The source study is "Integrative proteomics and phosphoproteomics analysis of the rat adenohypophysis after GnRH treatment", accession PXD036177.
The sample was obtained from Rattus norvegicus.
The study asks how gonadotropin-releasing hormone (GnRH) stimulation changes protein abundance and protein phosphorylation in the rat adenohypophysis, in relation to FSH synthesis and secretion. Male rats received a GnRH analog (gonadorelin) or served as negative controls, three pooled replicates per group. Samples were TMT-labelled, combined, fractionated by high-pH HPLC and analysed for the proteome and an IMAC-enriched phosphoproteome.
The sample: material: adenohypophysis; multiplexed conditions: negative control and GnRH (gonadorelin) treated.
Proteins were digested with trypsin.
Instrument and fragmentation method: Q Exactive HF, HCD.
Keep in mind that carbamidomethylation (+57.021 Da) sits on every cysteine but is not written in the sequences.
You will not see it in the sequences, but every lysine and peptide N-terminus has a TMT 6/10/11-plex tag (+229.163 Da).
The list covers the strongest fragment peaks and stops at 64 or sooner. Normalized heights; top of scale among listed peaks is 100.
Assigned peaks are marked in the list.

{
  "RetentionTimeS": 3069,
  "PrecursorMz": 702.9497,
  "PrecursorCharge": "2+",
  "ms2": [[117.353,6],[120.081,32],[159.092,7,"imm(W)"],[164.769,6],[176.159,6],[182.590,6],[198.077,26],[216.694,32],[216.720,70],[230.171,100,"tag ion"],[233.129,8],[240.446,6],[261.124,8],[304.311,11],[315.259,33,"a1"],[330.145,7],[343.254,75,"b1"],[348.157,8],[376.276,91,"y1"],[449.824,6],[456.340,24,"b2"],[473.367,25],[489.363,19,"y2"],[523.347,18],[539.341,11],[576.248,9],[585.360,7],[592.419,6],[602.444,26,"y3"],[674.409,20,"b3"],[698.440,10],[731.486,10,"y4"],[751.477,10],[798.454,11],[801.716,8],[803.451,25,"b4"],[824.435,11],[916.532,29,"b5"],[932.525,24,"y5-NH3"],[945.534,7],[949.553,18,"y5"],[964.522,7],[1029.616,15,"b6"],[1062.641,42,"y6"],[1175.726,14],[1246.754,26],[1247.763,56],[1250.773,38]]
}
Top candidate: LIW[Dioxidation]EILK (0.90)
PTMs: dioxidation on W3
Monoisotopic mass: 1403.8794 Da
Intensity explained: 52%
Cleavages seen: 6 of 6
Precursor neutral mass: 1403.885 Da